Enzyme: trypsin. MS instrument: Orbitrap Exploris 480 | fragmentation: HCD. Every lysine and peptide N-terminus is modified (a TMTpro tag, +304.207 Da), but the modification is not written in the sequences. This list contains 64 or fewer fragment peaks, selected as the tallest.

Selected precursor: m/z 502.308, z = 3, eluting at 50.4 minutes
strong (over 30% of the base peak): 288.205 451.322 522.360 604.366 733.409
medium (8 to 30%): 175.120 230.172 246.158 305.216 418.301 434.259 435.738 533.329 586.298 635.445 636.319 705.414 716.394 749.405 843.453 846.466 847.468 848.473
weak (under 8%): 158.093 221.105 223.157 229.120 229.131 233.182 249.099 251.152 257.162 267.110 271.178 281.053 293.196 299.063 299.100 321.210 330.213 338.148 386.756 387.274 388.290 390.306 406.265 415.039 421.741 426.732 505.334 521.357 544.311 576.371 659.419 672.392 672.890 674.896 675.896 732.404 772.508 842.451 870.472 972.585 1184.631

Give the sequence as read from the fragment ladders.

The uncharged mass of the precursor at m/z 502.308 (3+) is 1503.902 Da.

From the C-terminus, the y series, with water plus one proton (19.018) as its origin:
y1 451.322: +432.304 = K(+304.21)
y2 522.360: +71.038 = A
y3 635.445: +113.085 = L/I
y4 772.508: +137.063 = H
y6 972.585: +200.077 = perhaps A + E, or C + P (order unknown)
MH+ exceeds the last y ion by 532.32, corresponding to perhaps D + L/I, or E + V, after taking off the terminal +304.21 (order unknown)

b ladder, starting at 1.007 for a proton, read from the N-terminus:
b1 434.259: +433.252 = E with the terminal +304.21
b2 533.329: +99.070 = V
b3 604.366: +71.037 = A
b4 733.409: +129.043 = E
b5 870.472: +137.063 = H
Step from the last b ion to MH+ less water: 616.43 = a gap, left open

Matched peptide: EVAEHLAK. Calculated mass: 1503.891 Da. These steps cannot tell L from I.

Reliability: 0.99
Annotation: {"y1": 451.322, "y2": 522.360, "y3": 635.445, "y4": 772.508, "y4++": 386.756, "y6": 972.585, "b1": 434.259, "b2": 533.329, "b3": 604.366, "b4": 733.409, "b5": 870.472, "b5++": 435.738, "b5-H2O++": 426.732, "a1": 406.265, "a2": 505.334, "a3": 576.371, "a4": 705.414, "int(HL-CO)": 223.157, "int(EH-H2O)": 249.099, "int(HL)": 251.152, "int(EH)": 267.110, "int(AEH)": 338.148, "tag ion": 305.216}